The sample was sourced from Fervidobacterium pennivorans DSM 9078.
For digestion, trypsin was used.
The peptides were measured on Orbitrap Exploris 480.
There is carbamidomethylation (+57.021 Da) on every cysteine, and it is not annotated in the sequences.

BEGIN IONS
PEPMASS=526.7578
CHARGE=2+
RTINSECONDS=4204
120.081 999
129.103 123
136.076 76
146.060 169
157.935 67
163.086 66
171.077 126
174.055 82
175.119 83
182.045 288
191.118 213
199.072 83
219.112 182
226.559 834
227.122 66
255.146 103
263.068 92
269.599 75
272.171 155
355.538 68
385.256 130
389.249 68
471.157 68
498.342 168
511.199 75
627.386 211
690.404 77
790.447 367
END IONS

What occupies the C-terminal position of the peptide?
Arginine (R)

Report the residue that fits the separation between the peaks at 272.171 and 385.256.
That is a gap of 113.085, so it matches leucine or isoleucine (L/I) (residue mass 113.084).

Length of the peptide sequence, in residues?
The peptide is 8 residues long.

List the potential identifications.
DM(ox)YEILPR, probability 99%

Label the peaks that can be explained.
- 136.076: Imm-Y
- 175.119: y1
- 199.072: b2-64
- 255.146: y2-17
- 263.068: b2
- 272.171: y2
- 385.256: y3
- 498.342: y4
- 627.386: y5
- 790.447: y6

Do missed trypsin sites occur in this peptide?
No.

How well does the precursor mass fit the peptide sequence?
theoretical_mz=526.7577; error=+0.2 ppm.